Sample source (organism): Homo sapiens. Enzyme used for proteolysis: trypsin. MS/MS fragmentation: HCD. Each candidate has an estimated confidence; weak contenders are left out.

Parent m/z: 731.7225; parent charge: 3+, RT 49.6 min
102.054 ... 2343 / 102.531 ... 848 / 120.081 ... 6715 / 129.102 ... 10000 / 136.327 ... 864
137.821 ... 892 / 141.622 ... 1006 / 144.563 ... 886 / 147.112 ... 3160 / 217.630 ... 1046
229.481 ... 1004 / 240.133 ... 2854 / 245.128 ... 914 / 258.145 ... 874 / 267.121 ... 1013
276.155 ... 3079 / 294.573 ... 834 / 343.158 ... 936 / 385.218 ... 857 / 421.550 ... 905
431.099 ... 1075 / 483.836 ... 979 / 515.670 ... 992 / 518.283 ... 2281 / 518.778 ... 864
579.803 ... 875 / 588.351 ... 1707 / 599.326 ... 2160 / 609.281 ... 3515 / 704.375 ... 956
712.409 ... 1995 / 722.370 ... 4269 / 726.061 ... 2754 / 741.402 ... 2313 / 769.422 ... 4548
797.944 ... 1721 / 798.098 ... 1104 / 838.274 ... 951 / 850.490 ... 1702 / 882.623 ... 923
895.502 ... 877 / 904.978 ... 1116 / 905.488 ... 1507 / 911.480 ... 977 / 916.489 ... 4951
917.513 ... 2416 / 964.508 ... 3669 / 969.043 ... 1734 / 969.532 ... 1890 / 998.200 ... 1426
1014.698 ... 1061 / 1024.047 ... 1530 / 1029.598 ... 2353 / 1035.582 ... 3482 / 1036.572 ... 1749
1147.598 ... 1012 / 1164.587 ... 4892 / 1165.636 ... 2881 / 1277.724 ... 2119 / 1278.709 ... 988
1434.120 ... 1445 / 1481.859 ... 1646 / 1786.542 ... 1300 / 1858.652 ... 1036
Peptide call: KQQDVLGFLEANKIGFEEK (prob. 0.99)
Calculated mass: 2192.1477 Da | Precursor mass error: -0.9 ppm | Matched intensity: 57% | Protein: Adapter SH3BGRL (SH3BGRL, O75368) | Protein's organism: Homo sapiens | Observed mass: 2192.146 Da
Fragment assignments:
m/z 102.05: immonium E
m/z 120.08: b2-H2O(2+)
m/z 129.10: y1-H2O
m/z 147.11: y1
m/z 240.13: b2-NH3
m/z 258.15: y2-H2O
m/z 276.16: y2
m/z 343.16: int QDV
m/z 385.22: b3
m/z 518.28: y9(2+)
m/z 579.80: b10(2+)
m/z 599.33: b5
m/z 609.28: y5
m/z 704.38: y6-H2O
m/z 712.41: b6
m/z 722.37: y6
m/z 726.06: parent-NH3(3+)
m/z 769.42: b7
m/z 904.98: y16(2+)
m/z 905.49: y16(2+)+i
m/z 916.49: b8
m/z 964.51: y8
m/z 1024.05: b18(2+)
m/z 1164.59: y10